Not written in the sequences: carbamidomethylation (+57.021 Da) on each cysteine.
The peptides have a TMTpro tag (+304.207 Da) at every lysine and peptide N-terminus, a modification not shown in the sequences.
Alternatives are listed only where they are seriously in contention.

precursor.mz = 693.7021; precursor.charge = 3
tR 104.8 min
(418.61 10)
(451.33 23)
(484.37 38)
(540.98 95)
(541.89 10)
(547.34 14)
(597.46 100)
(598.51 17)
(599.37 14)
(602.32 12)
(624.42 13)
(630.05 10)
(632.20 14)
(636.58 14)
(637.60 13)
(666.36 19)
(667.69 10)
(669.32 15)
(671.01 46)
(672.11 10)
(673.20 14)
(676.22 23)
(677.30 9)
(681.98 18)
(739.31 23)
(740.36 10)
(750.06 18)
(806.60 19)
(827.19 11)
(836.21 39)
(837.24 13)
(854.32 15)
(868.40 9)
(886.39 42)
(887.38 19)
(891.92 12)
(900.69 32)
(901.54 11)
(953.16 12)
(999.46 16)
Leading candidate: TPGIYMLIFDNTFSR
Match confidence: firm, 99%
Modifications: only the fixed ones
Molecular formula: C90[13C]7H148N20[15N]2O26S
Precursor error: +0.6 ppm
Explained intensity: 58%
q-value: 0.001
Protein: FYVE and coiled-coil domain-containing protein 1 (FYCO1, Q9BQS8)
Residues: 1440-1454
Protein's organism: Homo sapiens
Precursor neutral mass: 2078.084 Da
Peak assignments: 597.46: b8²⁺ | 540.98: b7²⁺ | 671.01: b9²⁺ | 886.39: y7 | 836.21: b12²⁺ | 484.37: b6²⁺ | 900.69: b13-H2O²⁺ | 739.31: y6 | 887.38: y7+i | 999.46: y8 | 624.42: y5 | 953.16: b14²⁺ | 740.36: y6+i | 868.40: y7-H2O

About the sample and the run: The sample was prepared from Homo sapiens. Recorded for this sample: material: retina (macular punch inferior to fovea); mixed in multiplex: post-mortem interval 12 h and 18 h, 7 donors; fraction: high pH fraction 34% acetonitrile. The digesting enzyme was trypsin. Instrument used: Orbitrap Eclipse. Fragmentation used: CID. Fragment tolerance: 0.5 m/z.